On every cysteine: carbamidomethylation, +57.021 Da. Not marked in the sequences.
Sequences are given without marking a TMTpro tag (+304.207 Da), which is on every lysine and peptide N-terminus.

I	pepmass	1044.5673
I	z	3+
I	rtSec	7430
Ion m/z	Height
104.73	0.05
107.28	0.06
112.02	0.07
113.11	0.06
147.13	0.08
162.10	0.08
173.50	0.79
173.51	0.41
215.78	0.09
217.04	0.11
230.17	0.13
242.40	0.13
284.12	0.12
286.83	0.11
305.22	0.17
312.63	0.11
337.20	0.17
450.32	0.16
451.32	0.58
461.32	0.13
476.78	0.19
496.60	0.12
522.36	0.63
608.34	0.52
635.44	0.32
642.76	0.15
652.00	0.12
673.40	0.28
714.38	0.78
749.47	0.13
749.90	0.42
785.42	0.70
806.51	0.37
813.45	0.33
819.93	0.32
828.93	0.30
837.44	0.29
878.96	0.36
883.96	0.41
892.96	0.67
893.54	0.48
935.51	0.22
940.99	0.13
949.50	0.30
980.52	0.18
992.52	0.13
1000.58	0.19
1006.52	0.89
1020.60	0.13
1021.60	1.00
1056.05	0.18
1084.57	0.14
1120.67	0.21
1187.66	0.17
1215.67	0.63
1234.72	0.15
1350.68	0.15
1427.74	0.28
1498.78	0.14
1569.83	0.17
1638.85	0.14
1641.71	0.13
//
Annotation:
m/z 451.32: y1 +K
m/z 522.36: y2 +A
m/z 635.44: y3 +L
m/z 806.51: y5 +GN
m/z 893.54: y6 +S
m/z 1021.60: y8 +GA
m/z 1120.67: y9 +V
m/z 1234.72: y10 +N
m/z 461.32: b1 +R
m/z 673.40: b3 +PD
m/z 337.20: b3 2+
m/z 1000.58: b6 +VVE
m/z 1215.67: b8 +SQ
m/z 608.34: b8 2+
m/z 1427.74: b10 +PD
m/z 714.38: b10 2+
m/z 1498.78: b11 +A
m/z 749.90: b11 2+
m/z 1569.83: b12 +A
m/z 785.42: b12 2+
m/z 828.93: b13 2+ +S
m/z 892.96: b14 2+ +Q
m/z 949.50: b15 2+ +L
m/z 1006.52: b16 2+ +N
m/z 1056.05: b17 2+ +V
m/z 1084.57: b18 2+ +G
m/z 1638.85: b13-H2O
m/z 819.93: b13-H2O 2+
m/z 883.96: b14-H2O 2+
m/z 940.99: b15-NH3 2+
m/z 284.12: int. PDA
m/z 305.22: tag ion
Best candidate: RPDVVESQPDAASQLNVGASGNLAK (confidence 99%)
Precursor error: -2.1 ppm | Share of listed intensity explained: 69% | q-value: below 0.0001 | Protein: Methionine adenosyltransferase 2 subunit beta (Mat2b, Q99LB6) | Location: 98-122 | Protein's organism: Mus musculus | Precursor neutral mass: 3130.680 Da | Order not fixed by the main ion series: P2-D3, V4-E6, S7-Q8, P9-D10, G21-N22

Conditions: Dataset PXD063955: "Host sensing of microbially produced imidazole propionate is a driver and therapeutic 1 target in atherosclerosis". The sample was taken from Mus musculus. The proteins underwent trypsin digestion. Recorded with HCD fragmentation (instrument: Orbitrap Fusion).